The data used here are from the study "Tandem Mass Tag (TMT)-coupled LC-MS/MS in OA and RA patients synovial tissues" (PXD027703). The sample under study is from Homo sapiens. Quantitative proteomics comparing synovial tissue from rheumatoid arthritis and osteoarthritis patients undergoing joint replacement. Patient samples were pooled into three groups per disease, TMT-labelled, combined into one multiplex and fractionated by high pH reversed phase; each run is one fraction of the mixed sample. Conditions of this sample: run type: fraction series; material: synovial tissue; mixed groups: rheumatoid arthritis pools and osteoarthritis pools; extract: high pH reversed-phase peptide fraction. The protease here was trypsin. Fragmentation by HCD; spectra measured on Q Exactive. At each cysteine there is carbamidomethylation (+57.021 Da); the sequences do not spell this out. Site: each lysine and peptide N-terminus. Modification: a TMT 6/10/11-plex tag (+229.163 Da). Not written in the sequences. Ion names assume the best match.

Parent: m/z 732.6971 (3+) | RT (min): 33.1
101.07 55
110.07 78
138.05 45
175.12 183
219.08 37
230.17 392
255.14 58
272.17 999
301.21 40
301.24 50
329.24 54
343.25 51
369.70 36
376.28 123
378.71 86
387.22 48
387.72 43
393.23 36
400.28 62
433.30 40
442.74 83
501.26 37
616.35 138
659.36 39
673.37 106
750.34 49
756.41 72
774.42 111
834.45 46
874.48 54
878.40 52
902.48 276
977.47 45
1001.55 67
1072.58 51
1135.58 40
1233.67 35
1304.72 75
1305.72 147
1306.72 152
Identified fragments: Q immonium at 101.07, y1 at 175.12, int(AM[Oxidation]) at 219.08, whole tag at 230.17, y2-NH3 at 255.14, y2 at 272.17, b1 at 343.25, b2 at 400.28, b4 at 616.35, b5 at 673.37, y6 at 750.34, b6-H2O at 756.41, b6 at 774.42, a7 at 874.48, y7 at 878.40, b7 at 902.48, y8 at 977.47, b8 at 1001.55, b9 at 1072.58
Sequences that fit:
  IGTDGTQVAM[Oxidation]VQFTDDPR | 0.99
Formula: C90[13C]4H151N24[15N]O33S
Mass error: -1.7 ppm
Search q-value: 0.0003
Source protein: Collagen alpha-1(XIV) chain (COL14A1, Q05707)
Location: 1065-1082
Organism: Homo sapiens
Order taken from the database: T3-D4, F13-D16